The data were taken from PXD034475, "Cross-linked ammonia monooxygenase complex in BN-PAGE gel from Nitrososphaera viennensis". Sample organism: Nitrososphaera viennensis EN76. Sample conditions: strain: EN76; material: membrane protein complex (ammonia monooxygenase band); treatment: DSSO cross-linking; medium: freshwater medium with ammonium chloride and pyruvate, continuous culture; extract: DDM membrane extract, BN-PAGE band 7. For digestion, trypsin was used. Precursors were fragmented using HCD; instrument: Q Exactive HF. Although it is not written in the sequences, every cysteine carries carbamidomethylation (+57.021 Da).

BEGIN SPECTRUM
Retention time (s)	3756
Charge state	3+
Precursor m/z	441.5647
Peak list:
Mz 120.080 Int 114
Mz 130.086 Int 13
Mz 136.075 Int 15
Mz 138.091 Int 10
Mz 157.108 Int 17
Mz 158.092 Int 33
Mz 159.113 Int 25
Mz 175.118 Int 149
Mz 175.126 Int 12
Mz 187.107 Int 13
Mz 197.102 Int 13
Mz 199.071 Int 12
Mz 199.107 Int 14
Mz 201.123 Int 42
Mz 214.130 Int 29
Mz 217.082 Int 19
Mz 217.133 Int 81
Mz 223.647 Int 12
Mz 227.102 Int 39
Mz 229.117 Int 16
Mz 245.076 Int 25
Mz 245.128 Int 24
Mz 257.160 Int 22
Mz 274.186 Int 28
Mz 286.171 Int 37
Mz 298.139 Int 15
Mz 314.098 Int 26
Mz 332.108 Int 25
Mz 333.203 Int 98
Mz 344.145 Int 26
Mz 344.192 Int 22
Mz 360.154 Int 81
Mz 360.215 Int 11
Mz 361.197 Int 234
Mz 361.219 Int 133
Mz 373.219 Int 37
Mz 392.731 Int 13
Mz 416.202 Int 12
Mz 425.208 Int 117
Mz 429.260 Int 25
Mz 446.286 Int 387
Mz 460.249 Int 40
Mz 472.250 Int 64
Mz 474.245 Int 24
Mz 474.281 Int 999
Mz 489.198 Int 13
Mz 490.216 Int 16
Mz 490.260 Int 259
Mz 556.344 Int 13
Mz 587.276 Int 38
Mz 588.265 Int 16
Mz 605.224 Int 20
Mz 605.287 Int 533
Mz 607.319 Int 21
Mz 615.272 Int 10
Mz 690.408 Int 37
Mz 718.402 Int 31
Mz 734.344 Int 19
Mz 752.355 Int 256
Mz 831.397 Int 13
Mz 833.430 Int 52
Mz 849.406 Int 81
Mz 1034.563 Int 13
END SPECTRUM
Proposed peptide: RGFLPFDESVR
Certainty: firm, 99%
Close rivals: none close
Theoretical neutral mass: 1321.6779 Da | Mass error: -4.2 ppm | Share of listed intensity explained: 90% | Cleavages seen: 9 of 10 | Residues the ladder does not order: R1-G2
Ion assignments: y(1) at 175.12, y(2) at 274.19, y(3) at 361.22, y(4) at 490.26, y(5) at 605.29, y(6) at 752.36, y(7) at 849.41, y(7)(2+) at 425.21, b(2) at 214.13, b(3) at 361.20, b(4) at 474.28, b(5)(2+) at 286.17, b(6) at 718.40, b(7) at 833.43, y(1)-H2O at 157.11, y(1)-NH3 at 158.09, y(2)-NH3 at 257.16, y(3)-NH3 at 344.19, y(4)-H2O at 472.25, y(5)-H2O at 587.28, y(5)-NH3 at 588.27, y(6)-H2O at 734.34, y(7)-H2O at 831.40, y(7)-H2O(2+) at 416.20, b(2)-NH3 at 197.10, a(3) at 333.20, a(4) at 446.29, a(6) at 690.41, int. SV-CO at 159.11, int. SV at 187.11, int. ES-H2O at 199.07, int. ES at 217.08, int. PF-CO at 217.13, int. DE at 245.08, int. PF at 245.13, int. DES-H2O at 314.10, int. DES at 332.11, int. PFD at 360.15, int. PFDE at 489.20, F immonium at 120.08